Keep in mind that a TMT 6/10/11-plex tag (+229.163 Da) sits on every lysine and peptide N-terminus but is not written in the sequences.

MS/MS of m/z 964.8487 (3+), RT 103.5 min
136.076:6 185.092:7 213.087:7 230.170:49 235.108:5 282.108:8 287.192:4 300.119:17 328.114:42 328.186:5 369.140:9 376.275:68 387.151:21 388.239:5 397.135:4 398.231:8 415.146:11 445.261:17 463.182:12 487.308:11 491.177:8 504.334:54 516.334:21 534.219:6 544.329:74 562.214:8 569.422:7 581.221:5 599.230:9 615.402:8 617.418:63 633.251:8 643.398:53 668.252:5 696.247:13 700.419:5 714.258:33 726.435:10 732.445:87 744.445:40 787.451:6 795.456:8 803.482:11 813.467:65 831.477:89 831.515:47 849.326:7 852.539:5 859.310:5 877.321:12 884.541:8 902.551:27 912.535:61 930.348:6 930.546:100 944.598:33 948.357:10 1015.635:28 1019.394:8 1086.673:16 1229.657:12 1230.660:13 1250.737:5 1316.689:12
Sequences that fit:
* GTGVVTSVPSDSPDDYAALVDLQK - 0.99
Modifications: only the fixed ones
Mass error: +2.5 ppm
Intensity explained: 87%
Bond coverage: 18 of 23
Residues whose order the peaks leave open: P9-D11, P13-Y16
Explained peaks: 136.076 -> imm Y, 185.092 -> PS internal, 213.087 -> PD internal, 230.170 -> intact tag, 235.108 -> YA internal, 282.108 -> PSD-18 internal, 287.192 -> b1, 300.119 -> PSD internal, 328.114 -> PDD internal, 328.186 -> LVD internal, 376.275 -> y1, 387.151 -> PSDS internal, 388.239 -> b2, 415.146 -> DSPD internal, 445.261 -> b3, 487.308 -> y2-17, 491.177 -> PDDY internal, 504.334 -> y2, 516.334 -> a4, 544.329 -> b4, 562.214 -> PDDYA internal, 599.230 -> PSDSPD internal, 615.402 -> a5, 617.418 -> y3, 633.251 -> PDDYAA internal, 643.398 -> b5, 726.435 -> b6-18, 732.445 -> y4, 744.445 -> b6, 803.482 -> a7, 813.467 -> b7-18, 831.477 -> b7, 831.515 -> y5, 902.551 -> a8, 912.535 -> b8-18, 930.546 -> b8, 944.598 -> y6, 1015.635 -> y7, 1086.673 -> y8, 1229.657 -> b11, 1230.660 -> b11 M+1, 1316.689 -> b12

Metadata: Sample from Drosophila melanogaster. The study asks how the skeletal muscle proteome of Drosophila changes with age, as part of work on the ubiquitin-conjugating enzyme UBE2D/eff in proteostasis. Thoraces from young (1-week) and old (8-week) male w1118 flies (5 biological replicates each) were TMT-labelled, pooled and fractionated, so every run holds all samples. Protein digestion was performed with trypsin. The fragmentation method was HCD, and the measurements were made on Orbitrap Fusion.